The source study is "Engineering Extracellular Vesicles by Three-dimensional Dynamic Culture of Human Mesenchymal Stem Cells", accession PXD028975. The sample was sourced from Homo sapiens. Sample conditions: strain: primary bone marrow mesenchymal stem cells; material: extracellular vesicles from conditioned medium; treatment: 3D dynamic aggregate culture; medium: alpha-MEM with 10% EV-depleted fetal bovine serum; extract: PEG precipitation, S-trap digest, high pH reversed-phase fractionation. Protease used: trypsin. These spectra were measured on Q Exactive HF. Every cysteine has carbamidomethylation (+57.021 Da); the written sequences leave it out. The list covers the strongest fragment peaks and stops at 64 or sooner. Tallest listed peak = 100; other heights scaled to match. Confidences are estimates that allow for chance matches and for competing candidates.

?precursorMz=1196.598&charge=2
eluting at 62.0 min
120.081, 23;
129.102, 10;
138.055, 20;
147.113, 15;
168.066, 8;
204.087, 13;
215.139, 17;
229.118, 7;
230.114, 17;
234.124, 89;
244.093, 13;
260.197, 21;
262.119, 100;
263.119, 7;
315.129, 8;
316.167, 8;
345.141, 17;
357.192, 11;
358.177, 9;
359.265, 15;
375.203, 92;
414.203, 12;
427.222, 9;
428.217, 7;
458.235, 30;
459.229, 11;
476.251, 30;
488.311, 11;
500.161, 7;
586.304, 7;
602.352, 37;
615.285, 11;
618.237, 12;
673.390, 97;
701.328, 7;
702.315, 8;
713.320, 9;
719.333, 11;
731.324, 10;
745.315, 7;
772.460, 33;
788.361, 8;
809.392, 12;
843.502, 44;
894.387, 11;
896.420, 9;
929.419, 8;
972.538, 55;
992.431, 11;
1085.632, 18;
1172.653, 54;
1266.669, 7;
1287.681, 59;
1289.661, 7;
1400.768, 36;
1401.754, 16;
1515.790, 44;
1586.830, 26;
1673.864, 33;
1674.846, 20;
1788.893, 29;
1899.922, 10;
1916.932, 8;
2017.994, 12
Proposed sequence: NFLTQDSADLDSIEAVANEVLK
Probability correct: 0.99
Molecular formula: C103H166N26O39
Intensity explained: 82%
Cleavages seen: 20 of 21
Organism: Homo sapiens
Fragment ions: 147.113 (y1); 260.197 (y2); 359.265 (y3); 488.311 (y4); 602.352 (y5); 673.390 (y6); 772.460 (y7); 843.502 (y8); 972.538 (y9); 1085.632 (y10); 1172.653 (y11); 1287.681 (y12); 1400.768 (y13); 1515.790 (y14); 1586.830 (y15); 1673.864 (y16); 1788.893 (y17); 1916.932 (y18); 2017.994 (y19); 262.119 (b2); 375.203 (b3); 476.251 (b4); 719.333 (b6); 992.431 (b9); 129.102 (y1-H2O); 1899.922 (y18-NH3); 357.192 (b3-H2O); 358.177 (b3-NH3); 459.229 (b4-NH3); 586.304 (b5-H2O); 701.328 (b6-H2O); 702.315 (b6-NH3); 788.361 (b7-H2O); 234.124 (a2); 215.139 (LT internal); 229.118 (DL internal); 230.114 (TQ internal); 244.093 (QD internal); 315.129 (ANE internal); 345.141 (TQD internal); 120.081 (imm(F))